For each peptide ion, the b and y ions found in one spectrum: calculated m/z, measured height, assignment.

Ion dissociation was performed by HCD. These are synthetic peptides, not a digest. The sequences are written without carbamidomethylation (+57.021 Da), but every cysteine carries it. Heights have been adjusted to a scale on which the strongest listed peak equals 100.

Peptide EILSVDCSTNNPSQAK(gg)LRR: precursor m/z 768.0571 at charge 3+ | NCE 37
175.119,27 [y1+]
243.134,38 [b2+]
535.315,18 [y8++]
592.336,11 [y9++]
649.358,13 [y10++]
699.882,16 [y11++]
743.398,25 [y12++]
823.413,100 [y13++]
880.926,71 [y14++]
930.461,28 [y15++]
973.977,74 [y16++]
1030.519,33 [y17++]
1069.623,5 [y8+]

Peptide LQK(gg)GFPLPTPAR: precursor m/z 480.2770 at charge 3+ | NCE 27
175.119,3 [y1+]
242.150,4 [b2+]
271.158,18 [y5++]
343.209,11 [y3+]
344.692,1 [b5++]
376.227,2 [y7++]
393.219,13 [b6++]
444.257,4 [y4+]
449.761,2 [y8++]
484.288,2 [b3+]
541.309,100 [y5+]
599.341,1 [y10++]
654.393,3 [y6+]
688.378,15 [b5+]
751.446,4 [y7+]
785.430,2 [b6+]
898.515,6 [y8+]

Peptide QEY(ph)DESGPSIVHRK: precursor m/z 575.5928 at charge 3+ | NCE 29
147.113,8 [y1+]
220.640,5 [y3++]
258.108,5 [b2+]
270.174,17 [y4++]
303.214,6 [y2+]
326.716,8 [y5++]
418.759,58 [y7++]
440.273,45 [y3+]
447.269,99 [y8++]
490.785,79 [y9++]
539.341,66 [y4+]
555.307,44 [y10++]
612.820,61 [y11++]
652.425,22 [y5+]
734.335,100 [y12++]
739.457,23 [y6+]
789.833,23 [b13++]
798.856,17 [y13++]
836.510,19 [y7+]

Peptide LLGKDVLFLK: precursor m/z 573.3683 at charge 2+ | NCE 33
147.113,33 [y1+]
227.175,20 [b2+]
260.197,21 [y2+]
284.197,3 [b3+]
407.265,16 [y3+]
431.773,9 [y7++]
460.284,36 [y8++]
516.826,51 [y9++]
520.349,14 [y4+]
527.319,6 [b5+]
626.387,12 [b6+]
734.445,34 [y6+]
739.471,15 [b7+]
862.540,8 [y7+]
886.540,20 [b8+]
919.561,100 [y8+]
999.624,4 [b9+]
1032.645,13 [y9+]

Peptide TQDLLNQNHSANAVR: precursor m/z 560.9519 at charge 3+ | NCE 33
175.119,37 [y1+]
230.114,74 [b2+]
274.187,8 [y2+]
345.140,48 [b3+]
345.224,11 [y3+]
377.701,18 [y7++]
434.723,14 [y8++]
458.225,6 [b4+]
459.267,16 [y4+]
498.752,13 [y9++]
530.305,34 [y5+]
555.774,100 [y10++]
612.316,90 [y11++]
617.337,93 [y6+]
668.858,44 [y12++]
726.371,98 [y13++]
754.395,59 [y7+]
790.400,7 [y14++]
868.438,51 [y8+]
996.497,24 [y9+]
1110.540,30 [y10+]
1223.624,6 [y11+]

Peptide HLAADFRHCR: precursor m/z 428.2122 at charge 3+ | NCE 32
175.119,9 [y1+]
236.608,2 [y3++]
251.150,24 [b2+]
314.658,2 [y4++]
322.187,3 [b3+]
335.150,4 [y2+]
388.193,100 [y5++]
393.224,1 [b4+]
445.706,2 [y6++]
472.209,12 [y3+]
481.225,3 [y7++]
508.251,13 [b5+]
516.743,32 [y8++]
573.285,32 [y9++]

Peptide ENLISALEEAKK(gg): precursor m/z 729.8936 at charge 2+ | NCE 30
244.093,56 [b2+]
261.156,11 [y1+]
357.177,69 [b3+]
389.251,21 [y2+]
460.288,19 [y3+]
470.261,8 [b4+]
551.809,1 [y9++]
557.293,2 [b5+]
589.330,15 [y4+]
608.351,1 [y10++]
628.330,4 [b6+]
718.373,25 [y5+]
741.414,2 [b7+]
831.457,30 [y6+]
902.494,26 [y7+]
989.526,100 [y8+]
1102.610,28 [y9+]
1215.694,6 [y10+]

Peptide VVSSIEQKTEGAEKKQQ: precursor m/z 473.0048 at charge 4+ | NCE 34
147.076,100 [y1+]
199.144,65 [b2+]
266.166,4 [y4++]
275.135,23 [y2+]
330.687,5 [y5++]
366.206,6 [y6++]
394.717,28 [y7++]
403.230,40 [y3+]
459.238,9 [y8++]
468.576,4 [y12+++]
506.270,32 [y13+++]
509.762,15 [y9++]
531.325,31 [y4+]
535.281,22 [y14+++]
564.292,36 [y15+++]
573.809,56 [y10++]
597.315,11 [y16+++]
615.322,6 [b12++]
637.839,41 [y11++]
660.367,20 [y5+]
702.360,98 [y12++]
731.405,8 [y6+]
758.902,59 [y13++]
788.426,48 [y7+]
802.418,29 [y14++]
845.934,31 [y15++]
917.469,21 [y8+]
1018.516,36 [y9+]
1146.611,14 [y10+]

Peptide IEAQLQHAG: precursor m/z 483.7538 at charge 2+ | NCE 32
243.134,91 [b2+]
284.135,98 [y3+]
314.171,10 [b3+]
412.194,25 [y4+]
442.230,8 [b4+]
525.278,35 [y5+]
653.337,14 [y6+]
724.374,100 [y7+]
853.416,49 [y8+]

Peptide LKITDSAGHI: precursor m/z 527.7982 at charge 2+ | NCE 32
132.102,7 [y1+]
242.186,43 [b2+]
269.161,27 [y2+]
326.182,21 [y3+]
355.270,23 [b3+]
397.219,8 [y4+]
462.251,11 [b9++]
471.256,38 [y9++]
484.251,21 [y5+]
599.278,17 [y6+]
700.326,80 [y7+]
786.436,6 [b8+]
813.410,100 [y8+]
923.495,4 [b9+]
941.505,6 [y9+]

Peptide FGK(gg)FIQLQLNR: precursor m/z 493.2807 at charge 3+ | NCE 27
175.119,11 [y1+]
205.097,4 [b2+]
265.656,2 [y4++]
289.162,14 [y2+]
322.198,7 [y5++]
354.197,6 [b5++]
402.246,68 [y3+]
418.227,15 [b6++]
447.235,11 [b3+]
474.769,3 [b7++]
530.305,93 [y4+]
594.303,20 [b4+]
637.372,4 [y9++]
643.389,100 [y5+]
665.883,5 [y10++]
707.388,33 [b5+]
771.447,21 [y6+]
835.446,30 [b6+]
884.531,4 [y7+]
948.530,7 [b7+]
1031.600,5 [y8+]

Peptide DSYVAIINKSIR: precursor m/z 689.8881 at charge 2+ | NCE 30
175.119,16 [y1+]
203.066,6 [b2+]
288.203,6 [y2+]
365.732,2 [y6++]
366.130,45 [b3+]
375.235,10 [y3+]
422.274,6 [y7++]
457.793,22 [y8++]
465.198,24 [b4+]
503.330,8 [y4+]
507.327,18 [y9++]
536.235,27 [b5+]
588.859,12 [y10++]
617.373,29 [y5+]
632.375,8 [y11++]
649.319,8 [b6+]
730.457,57 [y6+]
843.541,55 [y7+]
876.446,2 [b8+]
914.578,100 [y8+]
1013.647,24 [y9+]
1176.710,2 [y10+]

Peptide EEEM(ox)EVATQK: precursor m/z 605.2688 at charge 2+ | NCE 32
147.113,28 [y1+]
259.092,9 [b2+]
275.171,22 [y2+]
376.219,55 [y3+]
411.705,11 [y7++]
447.256,100 [y4+]
476.226,2 [y8++]
546.325,42 [y5+]
675.367,55 [y6+]
822.403,27 [y7+]
951.445,25 [y8+]

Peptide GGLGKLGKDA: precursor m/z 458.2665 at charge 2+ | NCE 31
115.050,9 [b2+]
205.082,33 [y2+]
228.134,12 [b3+]
285.156,9 [b4+]
333.177,11 [y3+]
344.703,21 [y7++]
356.229,7 [b8++]
390.198,25 [y4+]
401.245,25 [y8++]
413.743,41 [b9++]
429.756,15 [y9++]
503.282,38 [y5+]
526.335,13 [b6+]
583.356,14 [b7+]
631.377,14 [y6+]
688.399,100 [y7+]
801.483,10 [y8+]